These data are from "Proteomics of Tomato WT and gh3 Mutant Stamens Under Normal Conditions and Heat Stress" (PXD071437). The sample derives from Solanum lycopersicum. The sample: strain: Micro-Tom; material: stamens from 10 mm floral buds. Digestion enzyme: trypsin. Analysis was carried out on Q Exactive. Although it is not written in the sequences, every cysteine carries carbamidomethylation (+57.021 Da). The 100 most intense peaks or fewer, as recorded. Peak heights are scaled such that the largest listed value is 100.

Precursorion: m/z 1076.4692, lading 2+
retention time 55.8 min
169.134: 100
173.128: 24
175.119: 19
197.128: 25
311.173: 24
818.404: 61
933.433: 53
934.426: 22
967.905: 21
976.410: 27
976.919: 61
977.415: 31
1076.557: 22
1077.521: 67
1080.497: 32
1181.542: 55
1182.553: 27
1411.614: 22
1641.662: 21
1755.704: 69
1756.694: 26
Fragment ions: PV-CO internal (169.134), a2+ (173.128), y1+ (175.119), PV internal (197.128), PVN internal (311.173), y7+ (818.404), y8+ (933.433), y17-NH3++ (967.905), y17++ (976.410), y17++ isotope (976.919), y17++ 2nd isotope (977.415), y9+ (1080.497), y10+ (1181.542), y10+ isotope (1182.553), y12+ (1411.614), y14+ (1641.662), y15+ (1755.704), y15+ isotope (1756.694)
Possible identities:
  SIPVNDDDDTFDTENEVAR [99%]
Mods: none | Formula: C88H134N24O39 | Theoretical neutral mass: 2150.9240 Da | Intensity explained: 86% | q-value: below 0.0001 | Measured neutral mass: 2150.924 Da